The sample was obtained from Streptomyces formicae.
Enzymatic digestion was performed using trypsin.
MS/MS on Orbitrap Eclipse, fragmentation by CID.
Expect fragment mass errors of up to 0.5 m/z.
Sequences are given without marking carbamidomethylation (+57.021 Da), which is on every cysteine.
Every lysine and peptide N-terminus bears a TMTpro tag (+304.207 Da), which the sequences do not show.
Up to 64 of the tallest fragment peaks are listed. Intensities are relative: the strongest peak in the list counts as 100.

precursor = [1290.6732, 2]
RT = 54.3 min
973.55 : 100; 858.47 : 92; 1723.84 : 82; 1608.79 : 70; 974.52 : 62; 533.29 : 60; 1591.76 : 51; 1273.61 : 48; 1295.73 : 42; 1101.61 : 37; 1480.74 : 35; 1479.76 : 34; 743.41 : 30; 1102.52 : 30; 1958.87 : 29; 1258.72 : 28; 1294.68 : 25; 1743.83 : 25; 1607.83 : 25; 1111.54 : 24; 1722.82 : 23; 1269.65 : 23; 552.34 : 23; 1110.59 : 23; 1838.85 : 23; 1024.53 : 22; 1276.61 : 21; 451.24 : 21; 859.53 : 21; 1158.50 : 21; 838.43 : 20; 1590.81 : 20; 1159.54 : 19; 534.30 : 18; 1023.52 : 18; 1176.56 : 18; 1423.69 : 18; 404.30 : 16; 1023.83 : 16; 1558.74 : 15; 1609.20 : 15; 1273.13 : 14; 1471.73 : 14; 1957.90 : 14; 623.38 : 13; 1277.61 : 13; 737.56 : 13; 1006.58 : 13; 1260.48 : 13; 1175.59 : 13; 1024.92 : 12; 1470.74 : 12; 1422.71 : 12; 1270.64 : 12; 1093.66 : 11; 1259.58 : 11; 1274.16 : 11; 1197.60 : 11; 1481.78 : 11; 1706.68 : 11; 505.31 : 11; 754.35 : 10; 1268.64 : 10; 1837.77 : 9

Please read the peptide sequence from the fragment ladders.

The precursor at m/z 1290.6732, charge 2+, has a neutral mass of 2579.332 Da.

y series, reading in from the C-terminus, initial value water plus a proton (19.018):
y1 451.24: +432.22 = K(+304.21)
y2 552.34: +101.10 = T
y3 623.38: +71.04 = A
y4 737.56: +114.18 = N
y5 838.43: +100.87 = T
y7 1023.52: +185.09 = tentatively A + N, or G + Q, order unknown
y8 1110.59: +87.07 = S
y9 1197.60: +87.01 = S
y10 1294.68: +97.08 = P
y11 1422.71: +128.03 = Q
y12 1479.76: +57.05 = G
y13 1607.83: +128.07 = Q
y14 1722.82: +114.99 = D
y15 1837.77: +114.95 = D
Subtracting the last y ion from MH+: 742.57 = an unassigned stretch

The b series is read from the N-terminus and starts from a proton (1.007):
b1 404.30: +403.29 = V with the terminal +304.21
b2 533.29: +128.99 = E
b4 743.41: +210.12 = tentatively L/I + P, order unknown
b5 858.47: +115.06 = D
b6 973.55: +115.08 = D
b7 1101.61: +128.06 = Q
b8 1158.50: +56.89 = G
b? 1470.74: +312.24 = possibly R + R
b? 1957.90: +487.16 = an unassigned stretch
Delta (MH+ - H2O - last b): 604.43 = an unassigned stretch

These steps get as far as VE[210.12]DDQGQPSS[185.09]TNATK, leaving the gaps open.

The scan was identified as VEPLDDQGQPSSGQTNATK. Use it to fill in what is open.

Gap 210.12 -> PL (210.137)
Gap 185.09 -> GQ (185.080)
The peptide's calculated mass is 2579.332 Da.

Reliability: 99%
Assignments:
b6	973.55
b5	858.47
b6 M+1	974.52
b2	533.29
b7	1101.61
y12 M+1	1480.74
y12	1479.76
b4	743.41
b7 M+1	1102.52
y10	1294.68
y13	1607.83
y14	1722.82
b9-NH3	1269.65
y2	552.34
y8	1110.59
y17++	1024.53
y10-H2O	1276.61
y1	451.24
b5 M+1	859.53
b8	1158.50
y5	838.43
y13-NH3	1590.81
y7	1023.52
b1	404.30
b16	1957.90
y3	623.38
y4	737.56
y7-NH3	1006.58
b11	1470.74
y11	1422.71
b9-NH3 M+1	1270.64
y8-NH3	1093.66
y9	1197.60
a2	505.31
b9-H2O	1268.64
y15	1837.77